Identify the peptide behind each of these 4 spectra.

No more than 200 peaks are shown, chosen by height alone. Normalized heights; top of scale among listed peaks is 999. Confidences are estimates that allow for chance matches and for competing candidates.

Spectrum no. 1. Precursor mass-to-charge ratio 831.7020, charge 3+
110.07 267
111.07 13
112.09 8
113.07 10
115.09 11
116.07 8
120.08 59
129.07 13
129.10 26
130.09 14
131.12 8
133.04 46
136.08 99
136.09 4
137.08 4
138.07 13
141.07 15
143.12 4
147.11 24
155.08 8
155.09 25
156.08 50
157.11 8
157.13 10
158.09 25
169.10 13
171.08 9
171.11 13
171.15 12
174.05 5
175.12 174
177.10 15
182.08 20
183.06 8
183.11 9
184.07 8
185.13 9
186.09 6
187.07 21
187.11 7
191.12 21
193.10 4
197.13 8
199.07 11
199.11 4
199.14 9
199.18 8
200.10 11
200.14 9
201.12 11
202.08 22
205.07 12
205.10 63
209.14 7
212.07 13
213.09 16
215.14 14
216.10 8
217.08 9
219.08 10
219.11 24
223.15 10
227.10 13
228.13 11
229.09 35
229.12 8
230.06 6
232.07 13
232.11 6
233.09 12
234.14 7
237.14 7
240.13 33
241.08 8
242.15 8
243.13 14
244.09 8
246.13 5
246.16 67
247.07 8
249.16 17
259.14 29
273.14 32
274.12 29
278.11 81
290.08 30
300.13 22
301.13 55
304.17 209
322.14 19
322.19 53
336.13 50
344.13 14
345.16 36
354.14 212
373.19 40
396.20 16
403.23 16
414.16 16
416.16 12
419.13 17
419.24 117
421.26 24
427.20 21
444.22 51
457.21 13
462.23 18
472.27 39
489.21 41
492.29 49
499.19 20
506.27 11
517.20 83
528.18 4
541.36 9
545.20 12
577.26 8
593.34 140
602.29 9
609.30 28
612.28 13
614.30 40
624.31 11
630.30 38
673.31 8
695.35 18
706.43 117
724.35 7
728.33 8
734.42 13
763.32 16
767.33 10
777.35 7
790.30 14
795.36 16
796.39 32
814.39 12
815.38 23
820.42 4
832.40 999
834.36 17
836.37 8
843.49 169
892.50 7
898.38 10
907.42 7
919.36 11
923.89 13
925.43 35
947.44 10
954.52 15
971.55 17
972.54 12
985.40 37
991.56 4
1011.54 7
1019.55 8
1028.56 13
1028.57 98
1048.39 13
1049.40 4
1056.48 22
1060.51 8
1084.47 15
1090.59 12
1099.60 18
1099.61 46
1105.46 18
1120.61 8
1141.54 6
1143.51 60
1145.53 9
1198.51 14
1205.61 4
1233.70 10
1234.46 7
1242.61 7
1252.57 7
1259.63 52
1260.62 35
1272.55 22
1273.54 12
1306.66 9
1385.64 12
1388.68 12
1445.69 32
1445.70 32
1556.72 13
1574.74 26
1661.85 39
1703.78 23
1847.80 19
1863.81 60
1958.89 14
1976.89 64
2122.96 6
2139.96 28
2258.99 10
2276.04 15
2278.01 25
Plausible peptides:
1. TDHYLC(cam)EEGEC(cam)AGQHLTAVFR, 99%
Mods: carbamidomethylation on C6 and carbamidomethylation on C11
Marked peaks:
110.07  imm(H)
111.07  imm(H) isotope
112.09  imm(R-NH3)
120.08  imm(F)
129.07  internal AG
133.04  imm(C(cam))
136.08  imm(Y)
137.08  imm(Y) isotope
143.12  internal AV-CO
157.11  y1-H2O+
158.09  y1-NH3+
171.11  internal AV
175.12  y1+
186.09  internal GQ
187.07  internal EG
197.13  internal LT-H2O
199.07  b2-H2O+
215.14  internal LT
217.08  b2+
232.07  internal C(cam)A
273.14  internal HY-CO
290.08  internal C(cam)E
301.13  internal HY
322.19  y2+
336.13  b3-H2O+
354.14  b3+
416.16  internal DHY
419.13  internal C(cam)EE
421.26  y3+
489.21  a4+
492.29  y4+
499.19  b4-H2O+
506.27  y9-NH3++
517.20  b4+
593.34  y5+
612.28  b5-H2O+
706.43  y6+
843.49  y7+
919.36  b7+
923.89  y16-NH3++
954.52  y8-NH3+
971.55  y8+
1011.54  y9-NH3+
1028.57  y9+
1099.60  y10+
1234.46  b10+
1242.61  y11-NH3+
1259.63  y11+
1388.68  y12+
1445.69  y13+
1556.72  y14-H2O+
1574.74  y14+
1703.78  y15+
1863.81  y16+
1958.89  y17-H2O+
1976.89  y17+
2122.96  y18-NH3+
2139.96  y18+
2258.99  y19-H2O+

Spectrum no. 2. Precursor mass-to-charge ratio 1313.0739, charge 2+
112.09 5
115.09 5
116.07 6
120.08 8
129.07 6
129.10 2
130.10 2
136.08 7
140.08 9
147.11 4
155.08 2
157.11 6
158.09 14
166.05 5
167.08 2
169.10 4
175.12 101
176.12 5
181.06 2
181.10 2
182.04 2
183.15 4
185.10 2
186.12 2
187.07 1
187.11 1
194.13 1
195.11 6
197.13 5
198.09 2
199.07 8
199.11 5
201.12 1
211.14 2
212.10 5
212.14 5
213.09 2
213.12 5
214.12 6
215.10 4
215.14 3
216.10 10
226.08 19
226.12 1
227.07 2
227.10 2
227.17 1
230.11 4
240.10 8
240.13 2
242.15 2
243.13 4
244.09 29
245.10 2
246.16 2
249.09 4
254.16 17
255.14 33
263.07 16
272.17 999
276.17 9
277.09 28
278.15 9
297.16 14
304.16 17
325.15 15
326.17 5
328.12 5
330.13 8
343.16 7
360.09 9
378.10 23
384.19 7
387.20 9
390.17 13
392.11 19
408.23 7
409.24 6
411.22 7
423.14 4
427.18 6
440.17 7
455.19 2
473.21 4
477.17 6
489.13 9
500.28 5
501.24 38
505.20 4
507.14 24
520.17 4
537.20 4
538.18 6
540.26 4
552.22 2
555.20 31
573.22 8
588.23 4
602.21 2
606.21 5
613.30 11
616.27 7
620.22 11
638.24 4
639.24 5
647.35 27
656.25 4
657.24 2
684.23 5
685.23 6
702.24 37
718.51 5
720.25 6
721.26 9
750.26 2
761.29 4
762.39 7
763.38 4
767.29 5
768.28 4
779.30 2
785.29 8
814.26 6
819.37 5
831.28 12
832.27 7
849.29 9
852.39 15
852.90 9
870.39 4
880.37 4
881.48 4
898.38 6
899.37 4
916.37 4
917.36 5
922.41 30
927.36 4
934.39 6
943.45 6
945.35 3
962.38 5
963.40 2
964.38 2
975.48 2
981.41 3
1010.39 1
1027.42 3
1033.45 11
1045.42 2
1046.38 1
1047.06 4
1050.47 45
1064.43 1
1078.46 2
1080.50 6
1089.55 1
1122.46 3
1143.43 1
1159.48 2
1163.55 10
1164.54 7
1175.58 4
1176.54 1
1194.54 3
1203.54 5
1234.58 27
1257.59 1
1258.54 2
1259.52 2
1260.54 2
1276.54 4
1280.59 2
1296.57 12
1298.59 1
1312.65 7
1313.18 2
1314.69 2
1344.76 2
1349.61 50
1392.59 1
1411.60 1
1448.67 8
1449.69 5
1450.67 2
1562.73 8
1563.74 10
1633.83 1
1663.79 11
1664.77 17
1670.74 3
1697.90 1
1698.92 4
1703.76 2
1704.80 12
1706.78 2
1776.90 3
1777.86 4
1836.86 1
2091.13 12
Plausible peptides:
1. ENVDDM(ox)ELTNVDAIQC(cam)DFLDPR, 90%
Mods: oxidation on M6 and carbamidomethylation on C16
Species: Spodoptera frugiperda
Marked peaks:
112.09  imm(R-NH3)
120.08  imm(F)
157.11  y1-H2O+
158.09  y1-NH3+
175.12  y1+
176.12  y1+ isotope
186.12  internal NV-CO
187.07  internal DA
187.11  internal VD-CO
197.13  internal LT-H2O
213.09  internal DP
214.12  internal NV
215.10  internal VD
215.14  internal LT
216.10  a2+
226.08  b2-H2O+
227.07  b2-NH3+
242.15  internal IQ
243.13  internal EL
244.09  b2+
245.10  b2+ isotope
249.09  internal M(ox)E-CO
254.16  y2-H2O+
255.14  y2-NH3+
263.07  internal DM(ox)
272.17  y2+
277.09  internal M(ox)E
325.15  b3-H2O+
326.17  internal LDP
330.13  internal VDD
343.16  b3+
378.10  internal DDM(ox)
387.20  y3+
390.17  internal M(ox)EL
392.11  internal DM(ox)E
440.17  b4-H2O+
477.17  internal VDDM(ox)
500.28  y4+
505.20  internal DM(ox)EL
507.14  internal DDM(ox)E
555.20  b5-H2O+
573.22  b5+
647.35  y5+
656.25  b6-CH4SO+
702.24  b6-H2O+
720.25  b6+
785.29  b7-CH4SO+
831.28  b7-H2O+
832.27  b7-NH3+
849.29  b7+
898.38  b8-CH4SO+
922.41  y7+
945.35  b8-NH3+
962.38  b8+
1033.45  y8-NH3+
1045.42  b9-H2O+
1050.47  y8+
1163.55  y9+
1234.58  y10+
1259.52  b11-NH3+
1276.54  b11+
1349.61  y11+
1562.73  y13+
1563.74  y13+ isotope

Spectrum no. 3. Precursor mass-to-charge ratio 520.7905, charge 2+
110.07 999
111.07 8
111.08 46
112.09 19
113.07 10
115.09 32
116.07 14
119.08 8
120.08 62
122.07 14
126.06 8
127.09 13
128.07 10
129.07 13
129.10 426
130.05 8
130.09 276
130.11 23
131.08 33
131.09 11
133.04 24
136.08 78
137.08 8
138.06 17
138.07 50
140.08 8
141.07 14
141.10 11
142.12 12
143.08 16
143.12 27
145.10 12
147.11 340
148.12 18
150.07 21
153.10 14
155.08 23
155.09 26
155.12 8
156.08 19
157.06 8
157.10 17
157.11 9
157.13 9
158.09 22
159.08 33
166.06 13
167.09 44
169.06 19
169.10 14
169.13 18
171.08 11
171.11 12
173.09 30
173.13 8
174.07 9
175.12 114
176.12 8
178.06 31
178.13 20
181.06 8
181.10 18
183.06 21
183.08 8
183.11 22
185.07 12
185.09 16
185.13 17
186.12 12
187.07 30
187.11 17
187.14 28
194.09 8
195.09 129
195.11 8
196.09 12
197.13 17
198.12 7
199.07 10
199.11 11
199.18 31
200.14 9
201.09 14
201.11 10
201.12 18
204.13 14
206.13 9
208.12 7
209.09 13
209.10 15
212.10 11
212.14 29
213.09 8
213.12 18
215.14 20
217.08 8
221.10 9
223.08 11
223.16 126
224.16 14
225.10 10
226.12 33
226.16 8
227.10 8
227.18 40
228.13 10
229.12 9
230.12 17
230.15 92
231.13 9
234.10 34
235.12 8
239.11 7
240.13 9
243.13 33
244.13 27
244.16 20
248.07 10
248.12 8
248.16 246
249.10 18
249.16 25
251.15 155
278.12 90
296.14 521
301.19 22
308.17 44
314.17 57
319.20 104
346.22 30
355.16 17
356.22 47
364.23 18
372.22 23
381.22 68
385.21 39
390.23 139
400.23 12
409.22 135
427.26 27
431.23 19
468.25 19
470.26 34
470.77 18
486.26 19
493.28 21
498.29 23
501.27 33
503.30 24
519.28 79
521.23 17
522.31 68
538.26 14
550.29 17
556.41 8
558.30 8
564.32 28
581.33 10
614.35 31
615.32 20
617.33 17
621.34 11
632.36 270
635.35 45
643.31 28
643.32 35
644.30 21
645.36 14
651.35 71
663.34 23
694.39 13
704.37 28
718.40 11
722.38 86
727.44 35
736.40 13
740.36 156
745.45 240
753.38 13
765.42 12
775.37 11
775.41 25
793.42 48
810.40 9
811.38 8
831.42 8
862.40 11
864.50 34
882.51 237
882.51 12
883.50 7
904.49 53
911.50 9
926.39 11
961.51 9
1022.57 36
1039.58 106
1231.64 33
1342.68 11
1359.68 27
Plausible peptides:
1. TGHLLEAATK, 99%
Mods: none
Marked peaks:
110.07  imm(H)
111.08  imm(H) isotope
115.09  internal AA-CO
129.10  y1-H2O+
130.09  y1-NH3+
130.11  y1-H2O+ isotope
131.08  a2+
131.09  y1-NH3+ isotope
141.07  b2-H2O+
143.08  internal AA
145.10  internal AT-CO
147.11  y1+
148.12  y1+ isotope
155.08  internal AT-H2O
159.08  b2+
167.09  internal GH-CO
173.09  internal AT
183.08  internal EA-H2O
195.09  internal GH
196.09  internal GH isotope
199.18  internal LL-CO
201.09  internal EA
215.14  internal LE-CO
223.16  internal HL-CO
224.16  internal HL-CO isotope
226.12  internal AAT-H2O
227.18  internal LL
230.15  y2-H2O+
231.13  y2-NH3+
243.13  internal LE
244.13  internal AAT
248.16  y2+
249.16  y2+ isotope
251.15  internal HL
278.12  b3-H2O+
296.14  b3+
301.19  y3-H2O+
308.17  y6-NH3++
314.17  internal LEA
319.20  y3+
356.22  internal LLE
364.23  internal HLL
372.22  y4-H2O+
381.22  a4+
385.21  internal LEAA
390.23  y4+
409.22  b4+
427.26  internal LLEA
493.28  internal HLLE
501.27  y5-H2O+
614.35  y6-H2O+
632.36  y6+
651.35  b6+
694.39  a7+
704.37  b7-H2O+
722.38  b7+
727.44  y7-H2O+
745.45  y7+
775.41  b8-H2O+
793.42  b8+
864.50  y8-H2O+
882.51  y8+

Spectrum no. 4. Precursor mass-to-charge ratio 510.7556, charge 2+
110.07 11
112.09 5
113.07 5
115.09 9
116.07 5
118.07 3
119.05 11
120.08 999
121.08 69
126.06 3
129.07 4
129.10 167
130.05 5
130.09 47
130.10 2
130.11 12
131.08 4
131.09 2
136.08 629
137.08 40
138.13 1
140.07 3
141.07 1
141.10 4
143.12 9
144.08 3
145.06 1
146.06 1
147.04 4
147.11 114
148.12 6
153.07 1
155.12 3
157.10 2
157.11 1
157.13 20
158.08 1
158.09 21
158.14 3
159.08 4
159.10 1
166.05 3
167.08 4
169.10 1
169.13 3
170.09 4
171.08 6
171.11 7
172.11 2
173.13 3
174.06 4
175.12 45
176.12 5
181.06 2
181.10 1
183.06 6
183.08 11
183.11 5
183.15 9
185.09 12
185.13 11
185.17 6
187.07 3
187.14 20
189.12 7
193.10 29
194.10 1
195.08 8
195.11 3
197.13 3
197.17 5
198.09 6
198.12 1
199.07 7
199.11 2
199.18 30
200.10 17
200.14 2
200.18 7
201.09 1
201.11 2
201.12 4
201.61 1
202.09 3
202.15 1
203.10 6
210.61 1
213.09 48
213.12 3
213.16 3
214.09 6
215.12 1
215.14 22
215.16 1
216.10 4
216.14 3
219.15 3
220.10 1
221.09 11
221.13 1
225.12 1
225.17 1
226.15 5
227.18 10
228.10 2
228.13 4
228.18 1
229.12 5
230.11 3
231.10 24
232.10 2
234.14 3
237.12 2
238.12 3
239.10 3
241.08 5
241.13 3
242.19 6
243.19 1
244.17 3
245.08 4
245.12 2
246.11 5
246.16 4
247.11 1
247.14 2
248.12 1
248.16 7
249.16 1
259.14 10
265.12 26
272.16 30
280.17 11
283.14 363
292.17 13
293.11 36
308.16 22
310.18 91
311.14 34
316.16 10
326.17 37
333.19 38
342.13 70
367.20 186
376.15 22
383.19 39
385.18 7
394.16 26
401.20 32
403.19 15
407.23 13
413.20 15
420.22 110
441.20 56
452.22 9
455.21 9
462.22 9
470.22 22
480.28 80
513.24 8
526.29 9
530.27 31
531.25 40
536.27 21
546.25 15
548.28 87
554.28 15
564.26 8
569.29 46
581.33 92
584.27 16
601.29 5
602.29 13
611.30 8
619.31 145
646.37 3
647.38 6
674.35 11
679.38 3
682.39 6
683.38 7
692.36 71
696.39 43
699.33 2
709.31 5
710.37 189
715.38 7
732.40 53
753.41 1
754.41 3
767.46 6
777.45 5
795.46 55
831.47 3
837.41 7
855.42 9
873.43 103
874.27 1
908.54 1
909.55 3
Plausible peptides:
1. FYETLGYK, 99%
Mods: none
Marked peaks:
120.08  imm(F)
121.08  imm(F) isotope
129.10  y1-H2O+
130.09  y1-NH3+
136.08  imm(Y)
137.08  imm(Y) isotope
143.12  internal LG-CO
147.11  y1+
148.12  y1+ isotope
171.11  internal LG
187.14  internal TL-CO
193.10  internal GY-CO
194.10  internal GY-CO isotope
197.13  internal TL-H2O
203.10  internal ET-CO
213.09  internal ET-H2O
214.09  internal ET-H2O isotope
215.14  internal TL
221.09  internal GY
231.10  internal ET
232.10  internal ET isotope
265.12  internal YE-CO
272.16  internal TLG
283.14  a2+
292.17  y2-H2O+
293.11  internal YE
310.18  y2+
311.14  b2+
367.20  y3+
376.15  internal YET-H2O
394.16  internal YET
401.20  internal ETLG
480.28  y4+
581.33  y5+
692.36  y6-H2O+
710.37  y6+
855.42  y7-H2O+
873.43  y7+

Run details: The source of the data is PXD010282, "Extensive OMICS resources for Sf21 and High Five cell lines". The study's record names Spodoptera frugiperda and Trichoplusia ni. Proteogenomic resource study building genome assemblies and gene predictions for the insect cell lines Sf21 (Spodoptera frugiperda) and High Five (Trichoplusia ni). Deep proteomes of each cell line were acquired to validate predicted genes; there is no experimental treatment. Protein digestion was performed with trypsin. Fragment m/z values are singly charged equivalents where a charge could be assigned, and as recorded otherwise.